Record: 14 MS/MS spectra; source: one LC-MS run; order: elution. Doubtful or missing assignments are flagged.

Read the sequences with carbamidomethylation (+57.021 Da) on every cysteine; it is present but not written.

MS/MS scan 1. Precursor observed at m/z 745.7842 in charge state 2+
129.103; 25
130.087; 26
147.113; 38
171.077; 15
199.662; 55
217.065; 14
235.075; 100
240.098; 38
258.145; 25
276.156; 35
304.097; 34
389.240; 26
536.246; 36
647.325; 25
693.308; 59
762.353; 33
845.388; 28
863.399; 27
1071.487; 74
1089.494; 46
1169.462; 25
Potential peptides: {"M[Oxidation]SSPET[Phospho]DEEIEK": "60%", "M[Oxidation]SS[Phospho]PETDEEIEK": "35%"}
Organism: Homo sapiens
Matched peaks for the first candidate: y1+ +K at 147.113 | y2+ +E at 276.156 | y3+ +I at 389.240 | y5+ +EE at 647.325 | y6+ +D at 762.353 | y9+ +PET[Phospho] at 1169.462 | b2+ +M[Oxidation]S at 235.075 | y1-H2O+ at 129.103 | y1-NH3+ at 130.087 | y2-H2O+ at 258.145 | y7-H3PO4+ at 845.388 | y9-H3PO4+ at 1071.487 | y9-H3PO4++ at 536.246 | b2-CH4SO+ at 171.077 | b2-H2O+ at 217.065 | b3-H2O+ at 304.097

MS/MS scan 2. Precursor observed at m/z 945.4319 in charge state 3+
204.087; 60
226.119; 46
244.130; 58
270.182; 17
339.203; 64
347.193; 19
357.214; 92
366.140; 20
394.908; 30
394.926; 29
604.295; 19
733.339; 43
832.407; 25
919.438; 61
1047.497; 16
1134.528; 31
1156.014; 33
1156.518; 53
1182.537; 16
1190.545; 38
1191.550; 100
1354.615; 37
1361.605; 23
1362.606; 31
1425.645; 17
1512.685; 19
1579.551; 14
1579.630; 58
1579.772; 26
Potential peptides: {"DKLPST[Phospho]EVKEDSAYGSQSVEQEAEK": "45%", "DKLPS[Phospho]TEVKEDSAYGSQSVEQEAEK": "35%", "DKLPSTEVKEDS[Phospho]AYGSQSVEQEAEK": "15%"}
Organism: Homo sapiens
Matched peaks for the first candidate: y3+ +AEK at 347.193 | y5+ +QE at 604.295 | y6+ +E at 733.339 | y7+ +V at 832.407 | y8+ +S at 919.438 | y9+ +Q at 1047.497 | y10+ +S at 1134.528 | y11+ +G at 1191.550 | y12+ +Y at 1354.615 | y13+ +A at 1425.645 | y14+ +S at 1512.685 | b2+ +DK at 244.130 | b3+ +L at 357.214 | b2-H2O+ at 226.119 | b3-H2O+ at 339.203 | b10-NH3+ at 1190.545

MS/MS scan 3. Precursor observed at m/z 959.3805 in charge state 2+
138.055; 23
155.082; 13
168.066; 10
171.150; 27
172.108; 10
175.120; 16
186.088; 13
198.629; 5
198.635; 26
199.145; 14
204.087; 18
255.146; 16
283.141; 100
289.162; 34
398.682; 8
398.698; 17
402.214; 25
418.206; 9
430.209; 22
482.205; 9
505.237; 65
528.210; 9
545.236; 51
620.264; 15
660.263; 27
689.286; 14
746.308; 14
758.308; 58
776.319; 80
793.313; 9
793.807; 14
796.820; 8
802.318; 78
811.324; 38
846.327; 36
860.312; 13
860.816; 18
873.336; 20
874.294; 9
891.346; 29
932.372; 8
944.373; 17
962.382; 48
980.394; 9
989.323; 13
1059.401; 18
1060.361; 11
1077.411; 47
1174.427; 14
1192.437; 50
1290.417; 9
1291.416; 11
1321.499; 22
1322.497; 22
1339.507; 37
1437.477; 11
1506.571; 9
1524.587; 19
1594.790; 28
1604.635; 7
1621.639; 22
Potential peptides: {"VVPGQFDDADSS[Phospho]DSENR": "95%"}
Calculated monoisotopic mass: 1916.7425 Da
Organism: Homo sapiens
Matched peaks: y1+ +R at 175.120 | y2+ +N at 289.162 | y3+ +E at 418.206 | y4+ +S at 505.237 | y5+ +D at 620.264 | y7+ +SS[Phospho] at 874.294 | y8+ +D at 989.323 | y9+ +A at 1060.361 | y11+ +DD at 1290.417 | y12+ +F at 1437.477 | y15++ +PGQ at 860.312 | b2+ +VV at 199.145 | y6-H3PO4+ at 689.286 | y7-H3PO4+ at 776.319 | y8-H3PO4+ at 891.346 | y9-H3PO4+ at 962.382 | y10-H3PO4+ at 1077.411 | y11-H3PO4+ at 1192.437 | y12-H3PO4+ at 1339.507 | y14-H3PO4+ at 1524.587 | y15-H3PO4+ at 1621.639 | y15-H3PO4++ at 811.324 | a2+ at 171.150 | internal PG at 155.082 | internal GQ at 186.088 | internal PGQ at 283.141 | internal PGQF at 430.209 | internal PGQFD at 545.236 | internal PGQFDD at 660.263 | y15++ 13C at 860.816 | y11+ 13C at 1291.416

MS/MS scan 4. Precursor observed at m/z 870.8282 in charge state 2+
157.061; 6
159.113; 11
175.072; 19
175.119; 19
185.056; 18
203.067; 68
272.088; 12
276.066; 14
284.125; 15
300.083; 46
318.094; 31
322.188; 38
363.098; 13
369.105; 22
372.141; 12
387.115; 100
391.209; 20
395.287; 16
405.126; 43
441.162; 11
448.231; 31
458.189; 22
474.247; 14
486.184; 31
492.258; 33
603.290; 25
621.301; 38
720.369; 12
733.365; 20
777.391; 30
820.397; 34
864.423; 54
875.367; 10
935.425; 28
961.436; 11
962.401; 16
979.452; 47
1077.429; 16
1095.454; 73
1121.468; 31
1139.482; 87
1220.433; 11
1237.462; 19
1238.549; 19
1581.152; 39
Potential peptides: {"DSDSVCDSGVETS[Phospho]FR": "98%"}
Calculated monoisotopic mass: 1739.6346 Da
Organism: Homo sapiens
Matched peaks: y1+ +R at 175.119 | y2+ +F at 322.188 | y7+ at 875.367 | y8+ +S at 962.401 | y9+ +D at 1077.429 | y10+ +C at 1237.462 | b2+ +DS at 203.067 | b3+ +D at 318.094 | b4+ +S at 405.126 | y3-H3PO4+ at 391.209 | y4-H3PO4+ at 492.258 | y5-H3PO4+ at 621.301 | y6-H3PO4+ at 720.369 | y7-H3PO4+ at 777.391 | y8-H3PO4+ at 864.423 | y9-H3PO4+ at 979.452 | y10-H3PO4+ at 1139.482 | y10-NH3+ at 1220.433 | y11-H3PO4+ at 1238.549 | b2-H2O+ at 185.056 | b3-H2O+ at 300.083 | b4-H2O+ at 387.115 | b5-H2O+ at 486.184 | a2+ at 175.072 | internal CD at 276.066 | internal CDS at 363.098

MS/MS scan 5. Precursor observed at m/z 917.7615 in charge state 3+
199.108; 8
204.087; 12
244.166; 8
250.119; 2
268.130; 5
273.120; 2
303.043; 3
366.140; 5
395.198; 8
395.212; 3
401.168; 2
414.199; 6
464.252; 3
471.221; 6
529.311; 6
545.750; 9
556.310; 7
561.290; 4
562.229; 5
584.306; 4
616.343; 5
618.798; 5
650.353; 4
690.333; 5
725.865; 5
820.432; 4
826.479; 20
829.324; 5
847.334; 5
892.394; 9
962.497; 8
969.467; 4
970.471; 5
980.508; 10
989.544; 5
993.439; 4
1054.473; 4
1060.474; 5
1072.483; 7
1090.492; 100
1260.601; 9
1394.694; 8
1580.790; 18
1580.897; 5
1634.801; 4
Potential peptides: {"TLS[Phospho]PTPASATAPTSQGIPTSDEESTPK": "65%", "TLSPT[Phospho]PASATAPTSQGIPTSDEESTPK": "15%", "T[Phospho]LSPTPASATAPTSQGIPTSDEESTPK": "10%"}
Organism: Homo sapiens
Matched peaks for the first candidate: y2+ +PK at 244.166 | y5+ +EST at 561.290 | y6+ +E at 690.333 | y8+ +SD at 892.394 | y9+ +T at 993.439 | y10+ +P at 1090.492 | y10++ at 545.750 | y12+ +GI at 1260.601 | y10-H2O+ at 1072.483 | b5-H2O+ at 562.229 | b7-H3PO4+ at 650.353 | b11-H3PO4+ at 980.508 | b11-H2O+ at 1060.474 | internal PT at 199.108 | internal SQG at 273.120 | internal PTSD at 401.168 | internal PTSQ at 414.199 | internal PTSQG at 471.221 | internal PTSQGI at 584.306

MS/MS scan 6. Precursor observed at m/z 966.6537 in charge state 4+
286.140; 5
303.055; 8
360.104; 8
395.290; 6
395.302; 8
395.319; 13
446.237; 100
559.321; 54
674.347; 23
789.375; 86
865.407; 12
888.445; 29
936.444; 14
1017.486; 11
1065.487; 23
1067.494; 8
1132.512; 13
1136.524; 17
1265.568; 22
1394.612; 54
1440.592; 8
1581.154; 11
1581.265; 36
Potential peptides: {"ADVLEAHEAEAEEPEAGKS[Phospho]EAEDDEDEVDDLPSSR": "90%"}
Calculated monoisotopic mass: 3862.5702 Da
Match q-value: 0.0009
Organism: Homo sapiens
Matched peaks: y4+ at 446.237 | y5+ +L at 559.321 | y6+ +D at 674.347 | y7+ +D at 789.375 | y8+ +V at 888.445 | y9+ +E at 1017.486 | y10+ +D at 1132.512 | b3+ +ADV at 286.140 | b8+ at 865.407 | b9+ +A at 936.444 | b10+ +E at 1065.487 | b11+ +A at 1136.524 | b12+ +E at 1265.568 | b13+ +E at 1394.612 | internal EDD at 360.104

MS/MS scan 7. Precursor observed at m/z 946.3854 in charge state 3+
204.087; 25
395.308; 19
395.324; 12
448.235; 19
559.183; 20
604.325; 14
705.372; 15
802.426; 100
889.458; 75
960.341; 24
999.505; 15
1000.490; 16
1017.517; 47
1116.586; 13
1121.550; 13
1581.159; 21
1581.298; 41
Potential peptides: {"MGS[Phospho]DGESDQASGTSSDEVQSPTGVCLR": "50%", "MGSDGES[Phospho]DQASGTSSDEVQSPTGVCLR": "15%", "MGSDGESDQASGTSS[Phospho]DEVQSPTGVCLR": "5%", "MGSDGESDQASGTS[Phospho]SDEVQSPTGVCLR": "5%"}
Matched peaks for the first candidate: y3+ +CLR at 448.235 | y5+ +GV at 604.325 | y6+ +T at 705.372 | y7+ +P at 802.426 | y8+ +S at 889.458 | y9+ +Q at 1017.517 | y10+ +V at 1116.586 | y9-H2O+ at 999.505 | y9-NH3+ at 1000.490 | b6-H3PO4+ at 559.183 | b10-H3PO4+ at 960.341

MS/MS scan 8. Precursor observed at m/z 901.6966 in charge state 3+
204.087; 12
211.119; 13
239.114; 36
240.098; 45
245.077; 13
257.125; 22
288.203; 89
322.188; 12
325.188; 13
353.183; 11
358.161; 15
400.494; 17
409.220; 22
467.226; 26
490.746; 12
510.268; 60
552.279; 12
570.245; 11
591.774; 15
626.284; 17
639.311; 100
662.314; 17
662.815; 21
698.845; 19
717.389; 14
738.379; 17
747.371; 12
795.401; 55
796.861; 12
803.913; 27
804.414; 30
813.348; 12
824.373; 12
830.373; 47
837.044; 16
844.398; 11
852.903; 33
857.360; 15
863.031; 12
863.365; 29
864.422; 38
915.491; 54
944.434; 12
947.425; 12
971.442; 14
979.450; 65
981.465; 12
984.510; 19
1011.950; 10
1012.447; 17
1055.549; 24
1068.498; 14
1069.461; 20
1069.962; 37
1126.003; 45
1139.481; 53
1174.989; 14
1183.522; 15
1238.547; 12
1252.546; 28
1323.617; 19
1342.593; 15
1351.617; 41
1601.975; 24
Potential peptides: {"QQIDELRDSDS[Phospho]VCDS[Phospho]GVETSFR": "80%", "QQIDELRDS[Phospho]DSVCDS[Phospho]GVETSFR": "20%"}
Organism: Homo sapiens
Matched peaks for the first candidate: y2+ +FR at 322.188 | y3+ +S at 409.220 | y4+ +T at 510.268 | y5+ +E at 639.311 | y6+ +V at 738.379 | y7+ +G at 795.401 | b2+ +QQ at 257.125 | y8-H3PO4+ at 864.422 | y9-H3PO4+ at 979.450 | y10-H3PO4+ at 1139.481 | y10-H3PO4++ at 570.245 | y11-H3PO4+ at 1238.547 | y20-H3PO4++ at 1174.989 | b2-H2O+ at 239.114 | b2-NH3+ at 240.098 | b3-NH3+ at 353.183 | b4-H2O+ at 467.226 | b8-NH3+ at 981.465 | b8-H2O++ at 490.746 | b9-NH3+ at 1068.498 | b10-NH3+ at 1183.522 | b10-H2O++ at 591.774 | internal DE at 245.077 | internal IDE at 358.161

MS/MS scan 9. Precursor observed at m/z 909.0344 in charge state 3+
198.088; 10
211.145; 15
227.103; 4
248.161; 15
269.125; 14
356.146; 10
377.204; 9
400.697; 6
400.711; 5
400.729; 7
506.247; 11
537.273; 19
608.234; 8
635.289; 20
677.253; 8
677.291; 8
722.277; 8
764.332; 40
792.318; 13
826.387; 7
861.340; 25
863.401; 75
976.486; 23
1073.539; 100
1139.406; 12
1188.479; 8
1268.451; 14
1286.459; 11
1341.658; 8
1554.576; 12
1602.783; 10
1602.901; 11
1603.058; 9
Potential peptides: {"[Acetyl]-AAPEEHDS[Phospho]PTEAS[Phospho]QPIVEEEETK": "90%", "[Acetyl]-AAPEEHDS[Phospho]PT[Phospho]EASQPIVEEEETK": "10%"}
Calculated monoisotopic mass: 2724.0729 Da
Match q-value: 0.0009
Organism: Homo sapiens
Matched peaks for the first candidate: y2+ +TK at 248.161 | y3+ +E at 377.204 | y4+ +E at 506.247 | y5+ +E at 635.289 | y6+ +E at 764.332 | y7+ +V at 863.401 | y8+ +I at 976.486 | y9+ +P at 1073.539 | y9++ at 537.273 | b6+ at 677.291 | b7+ +D at 792.318 | b11+ at 1286.459 | y12-H3PO4+ at 1341.658 | b8-H3PO4+ at 861.340 | b10-H2O+ at 1139.406 | b11-H3PO4+ at 1188.479 | b11-H2O+ at 1268.451 | b14-H3PO4+ at 1554.576 | internal PI at 211.145 | internal PE at 227.103 | internal PEE at 356.146 | internal PEEHD at 608.234

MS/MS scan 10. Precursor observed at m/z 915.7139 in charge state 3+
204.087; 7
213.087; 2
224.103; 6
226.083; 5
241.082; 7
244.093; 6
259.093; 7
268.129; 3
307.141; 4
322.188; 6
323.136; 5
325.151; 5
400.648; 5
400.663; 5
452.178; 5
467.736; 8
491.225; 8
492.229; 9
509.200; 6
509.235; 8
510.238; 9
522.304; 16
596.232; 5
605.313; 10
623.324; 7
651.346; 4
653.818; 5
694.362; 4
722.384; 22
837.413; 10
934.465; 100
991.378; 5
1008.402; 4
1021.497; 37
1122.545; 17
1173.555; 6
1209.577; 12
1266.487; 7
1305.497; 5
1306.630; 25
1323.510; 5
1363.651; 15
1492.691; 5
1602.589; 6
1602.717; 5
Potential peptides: {"QPNEGSSS[Phospho]QEEEGPSTSPDAESLFR": "50%", "QPNEGSS[Phospho]SQEEEGPSTSPDAESLFR": "45%"}
Organism: Homo sapiens
Matched peaks for the first candidate: y2+ +FR at 322.188 | y4+ +SL at 522.304 | y5+ +E at 651.346 | y6+ +A at 722.384 | y7+ +D at 837.413 | y8+ +P at 934.465 | y8++ at 467.736 | y9+ +S at 1021.497 | y10+ +T at 1122.545 | y11+ +S at 1209.577 | y12+ +P at 1306.630 | y12++ at 653.818 | y13+ +G at 1363.651 | y14+ +E at 1492.691 | b3-NH3+ at 323.136 | b4-NH3+ at 452.178 | b5-NH3+ at 509.200 | b6-NH3+ at 596.232 | internal PD at 213.087 | internal NE-H2O at 226.083 | internal EE-H2O at 241.082 | internal NE at 244.093 | internal EE at 259.093

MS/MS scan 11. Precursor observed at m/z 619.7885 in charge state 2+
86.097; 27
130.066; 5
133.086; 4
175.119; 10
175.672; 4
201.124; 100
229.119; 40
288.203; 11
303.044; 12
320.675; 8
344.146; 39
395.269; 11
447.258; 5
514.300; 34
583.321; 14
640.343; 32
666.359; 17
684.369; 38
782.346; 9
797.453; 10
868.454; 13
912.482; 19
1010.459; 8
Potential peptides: {"DLDITS[Phospho]PELR": "98%"}
Calculated monoisotopic mass: 1237.5591 Da
Organism: Homo sapiens
Matched peaks: y1+ +R at 175.119 | y2+ +L at 288.203 | y4+ +PE at 514.300 | y6+ +TS[Phospho] at 782.346 | y8+ +DI at 1010.459 | b2+ +DL at 229.119 | b3+ +D at 344.146 | y5-H3PO4+ at 583.321 | y6-H3PO4+ at 684.369 | y7-H3PO4+ at 797.453 | y8-H3PO4+ at 912.482 | a2+ at 201.124 | imm. L/I at 86.097

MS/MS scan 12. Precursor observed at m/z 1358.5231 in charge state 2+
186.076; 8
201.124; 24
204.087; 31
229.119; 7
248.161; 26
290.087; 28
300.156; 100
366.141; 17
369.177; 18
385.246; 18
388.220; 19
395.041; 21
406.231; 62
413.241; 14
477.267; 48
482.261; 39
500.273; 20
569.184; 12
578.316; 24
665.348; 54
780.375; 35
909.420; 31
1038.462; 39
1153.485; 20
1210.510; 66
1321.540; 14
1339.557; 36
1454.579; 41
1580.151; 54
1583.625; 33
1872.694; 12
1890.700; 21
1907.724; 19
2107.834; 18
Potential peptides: {"ALDISLS[Phospho]S[Phospho]GEEDEGDEEDSTAGTTK": "90%"}
Calculated monoisotopic mass: 2715.0209 Da
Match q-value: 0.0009
Organism: Homo sapiens
Matched peaks: y2+ +TK at 248.161 | y4+ +GT at 406.231 | y5+ +A at 477.267 | y6+ +T at 578.316 | y7+ +S at 665.348 | y8+ +D at 780.375 | y9+ +E at 909.420 | y10+ +E at 1038.462 | y11+ +D at 1153.485 | y12+ +G at 1210.510 | y13+ +E at 1339.557 | y14+ +D at 1454.579 | y15+ +E at 1583.625 | b3+ +ALD at 300.156 | b4+ +I at 413.241 | b5+ +S at 500.273 | y4-H2O+ at 388.220 | y13-H2O+ at 1321.540 | b5-H2O+ at 482.261 | a4+ at 385.246 | internal IS at 201.124 | internal LD at 229.119

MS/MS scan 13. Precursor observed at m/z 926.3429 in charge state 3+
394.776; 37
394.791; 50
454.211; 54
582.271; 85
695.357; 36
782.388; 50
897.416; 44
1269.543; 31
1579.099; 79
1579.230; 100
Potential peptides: {"TES[Phospho]EEEEENAS[Phospho]LDEQDSLGACFK": "60%", "T[Phospho]ESEEEEENAS[Phospho]LDEQDSLGACFK": "20%", "T[Phospho]ES[Phospho]EEEEENASLDEQDSLGACFK": "10%"}
Organism: Homo sapiens
Matched peaks for the first candidate: y3+ +CFK at 454.211 | y5+ +GA at 582.271 | y6+ +L at 695.357 | y7+ +S at 782.388 | y8+ +D at 897.416 | y11+ +DEQ at 1269.543

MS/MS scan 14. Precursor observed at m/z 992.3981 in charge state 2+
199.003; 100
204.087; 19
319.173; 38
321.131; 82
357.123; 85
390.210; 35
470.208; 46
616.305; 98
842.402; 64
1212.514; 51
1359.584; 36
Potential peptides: {"[Gln->pyro-Glu]-QMNLGFGDES[Phospho]PEPEASGR": "90%"}
Calculated monoisotopic mass: 1982.7717 Da
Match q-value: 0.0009
Organism: Homo sapiens
Matched peaks: y3+ +SGR at 319.173 | y4+ +A at 390.210 | y6+ +PE at 616.305 | y8+ +PE at 842.402 | b3+ +[Gln->pyro-Glu]-QMN at 357.123 | b4+ +L at 470.208 | y12-H3PO4+ at 1212.514 | y13-H3PO4+ at 1359.584

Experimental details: The sample was sourced from Homo sapiens. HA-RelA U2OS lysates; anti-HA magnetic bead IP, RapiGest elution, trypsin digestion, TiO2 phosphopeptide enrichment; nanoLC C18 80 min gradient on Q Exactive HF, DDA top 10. Experimental condition: strain: U2OS; material: cells; genotype: stable HA-RelA expression; treatment: etoposide; dose: 50 µM; time: 60 min; medium: DMEM with 10% FBS; extract: anti-HA RelA immunoprecipitation, TiO2 phosphopeptide enrichment. Peptides were produced with trypsin as the protease. Peptides were fragmented with HCD and the spectra were recorded on Q Exactive HF.